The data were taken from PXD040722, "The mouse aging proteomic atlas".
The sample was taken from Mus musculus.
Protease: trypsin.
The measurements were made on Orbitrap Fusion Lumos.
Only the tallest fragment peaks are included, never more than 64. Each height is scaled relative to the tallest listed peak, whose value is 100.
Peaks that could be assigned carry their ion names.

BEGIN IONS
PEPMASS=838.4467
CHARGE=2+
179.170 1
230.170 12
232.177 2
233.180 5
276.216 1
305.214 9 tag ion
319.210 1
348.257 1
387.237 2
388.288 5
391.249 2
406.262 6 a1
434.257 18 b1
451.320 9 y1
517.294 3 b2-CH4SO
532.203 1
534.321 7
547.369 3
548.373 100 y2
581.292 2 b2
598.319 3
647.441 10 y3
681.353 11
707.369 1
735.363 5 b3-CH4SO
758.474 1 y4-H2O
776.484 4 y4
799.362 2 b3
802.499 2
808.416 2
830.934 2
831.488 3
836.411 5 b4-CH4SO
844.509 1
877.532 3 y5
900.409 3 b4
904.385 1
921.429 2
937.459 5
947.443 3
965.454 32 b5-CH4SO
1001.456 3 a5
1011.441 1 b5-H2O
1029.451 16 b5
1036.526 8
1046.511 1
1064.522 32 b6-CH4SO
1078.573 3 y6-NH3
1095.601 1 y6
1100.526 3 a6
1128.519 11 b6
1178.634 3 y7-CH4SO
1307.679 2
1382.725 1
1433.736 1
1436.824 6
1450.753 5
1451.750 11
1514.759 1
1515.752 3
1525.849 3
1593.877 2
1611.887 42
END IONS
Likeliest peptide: [TMTpro]-EM[Oxidation]W[Dioxidation]TEVPK[TMTpro] - fairly high, 90%
Formula: C62[13C]14H120N12[15N]4O23S
Error: +0.3 ppm
Intensity explained: 64%
Bonds covered: 7 of 7
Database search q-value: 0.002
Source protein: Small nuclear ribonucleoprotein Sm D2 (Snrpd2, P62317)
Protein's organism: Mus musculus
Neutral mass: 1674.879 Da
Stretches of unproven order: none